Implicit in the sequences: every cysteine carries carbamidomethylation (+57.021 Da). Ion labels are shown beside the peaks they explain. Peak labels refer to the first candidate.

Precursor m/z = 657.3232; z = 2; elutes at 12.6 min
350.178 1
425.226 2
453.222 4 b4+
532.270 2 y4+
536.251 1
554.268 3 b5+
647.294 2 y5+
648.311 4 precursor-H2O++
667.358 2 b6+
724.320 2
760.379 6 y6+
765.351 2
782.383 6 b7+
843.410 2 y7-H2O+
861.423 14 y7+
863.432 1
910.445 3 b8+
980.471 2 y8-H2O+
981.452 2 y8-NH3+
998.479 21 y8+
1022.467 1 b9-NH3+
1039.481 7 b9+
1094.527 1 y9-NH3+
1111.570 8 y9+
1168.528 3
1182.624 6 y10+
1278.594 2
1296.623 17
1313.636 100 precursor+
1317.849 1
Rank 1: MALHTLDQEQK
Probability correct: 0.99
Competing matches: none close
Modified residues: none
Monoisotopic mass: 1312.6445 Da
Error: -9.7 ppm
Cleavages seen: 9 of 10
Protein's organism: Periconia digitata
Precursor neutral mass: 1312.632 Da
Order not fixed by the main ion series: Q10-K11

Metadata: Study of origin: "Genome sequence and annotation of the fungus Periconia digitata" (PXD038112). Origin (species): Periconia digitata. The sample: strain: Y3 (CNCM I-4278); material: mycelium. The digestion used trypsin. The data come from timsTOF Pro.